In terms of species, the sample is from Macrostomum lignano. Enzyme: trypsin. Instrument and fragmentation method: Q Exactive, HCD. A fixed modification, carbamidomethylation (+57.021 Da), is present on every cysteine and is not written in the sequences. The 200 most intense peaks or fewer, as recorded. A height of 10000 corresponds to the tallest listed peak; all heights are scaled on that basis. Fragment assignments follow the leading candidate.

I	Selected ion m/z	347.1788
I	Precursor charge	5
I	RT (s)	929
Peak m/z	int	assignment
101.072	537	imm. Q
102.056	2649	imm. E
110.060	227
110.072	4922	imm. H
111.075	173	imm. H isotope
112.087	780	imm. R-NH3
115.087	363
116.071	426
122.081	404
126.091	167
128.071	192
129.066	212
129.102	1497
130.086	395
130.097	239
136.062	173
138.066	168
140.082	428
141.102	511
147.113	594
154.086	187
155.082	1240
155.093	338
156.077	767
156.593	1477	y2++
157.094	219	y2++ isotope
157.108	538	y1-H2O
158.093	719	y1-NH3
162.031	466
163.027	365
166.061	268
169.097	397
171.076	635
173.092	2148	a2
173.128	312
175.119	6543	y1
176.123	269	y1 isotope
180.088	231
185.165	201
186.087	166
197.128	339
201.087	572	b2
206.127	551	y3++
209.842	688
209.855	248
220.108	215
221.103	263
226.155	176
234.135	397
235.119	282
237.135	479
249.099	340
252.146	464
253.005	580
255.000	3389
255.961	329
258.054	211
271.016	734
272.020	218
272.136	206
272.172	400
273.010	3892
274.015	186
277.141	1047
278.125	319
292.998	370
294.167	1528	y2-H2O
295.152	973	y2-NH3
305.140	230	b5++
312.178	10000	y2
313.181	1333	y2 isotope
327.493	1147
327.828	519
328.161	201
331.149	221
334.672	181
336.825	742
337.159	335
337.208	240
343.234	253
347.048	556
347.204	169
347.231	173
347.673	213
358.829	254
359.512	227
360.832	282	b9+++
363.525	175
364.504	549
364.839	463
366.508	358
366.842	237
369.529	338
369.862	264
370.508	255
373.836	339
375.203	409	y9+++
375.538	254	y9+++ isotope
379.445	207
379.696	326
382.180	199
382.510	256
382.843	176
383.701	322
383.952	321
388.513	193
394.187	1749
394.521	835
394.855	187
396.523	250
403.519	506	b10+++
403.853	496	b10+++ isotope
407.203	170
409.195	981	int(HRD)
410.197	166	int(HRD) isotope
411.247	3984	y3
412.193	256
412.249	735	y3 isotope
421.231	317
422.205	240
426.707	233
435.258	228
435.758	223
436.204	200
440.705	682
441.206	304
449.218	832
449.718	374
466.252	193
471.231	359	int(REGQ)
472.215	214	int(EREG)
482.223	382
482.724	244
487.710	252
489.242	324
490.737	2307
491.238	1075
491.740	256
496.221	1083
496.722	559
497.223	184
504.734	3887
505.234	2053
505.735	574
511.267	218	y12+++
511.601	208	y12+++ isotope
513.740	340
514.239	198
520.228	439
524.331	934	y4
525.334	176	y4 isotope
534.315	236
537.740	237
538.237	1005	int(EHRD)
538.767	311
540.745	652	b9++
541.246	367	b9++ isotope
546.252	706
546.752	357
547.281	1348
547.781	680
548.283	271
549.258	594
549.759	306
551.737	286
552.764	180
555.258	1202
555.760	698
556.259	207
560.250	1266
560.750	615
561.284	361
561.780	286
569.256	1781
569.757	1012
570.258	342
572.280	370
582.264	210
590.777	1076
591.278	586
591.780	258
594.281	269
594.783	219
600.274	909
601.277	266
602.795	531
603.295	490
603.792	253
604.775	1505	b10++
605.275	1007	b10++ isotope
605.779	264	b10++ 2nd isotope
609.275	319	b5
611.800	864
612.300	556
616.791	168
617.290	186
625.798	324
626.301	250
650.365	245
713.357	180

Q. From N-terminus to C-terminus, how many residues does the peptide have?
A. Number of residues: 14.

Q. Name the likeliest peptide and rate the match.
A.
  AEHRDEREGQLVHR	0.99

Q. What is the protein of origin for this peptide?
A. SHSP domain-containing protein (BOX15_Mlig011207g2, A0A267EKQ7), residues 207 to 220.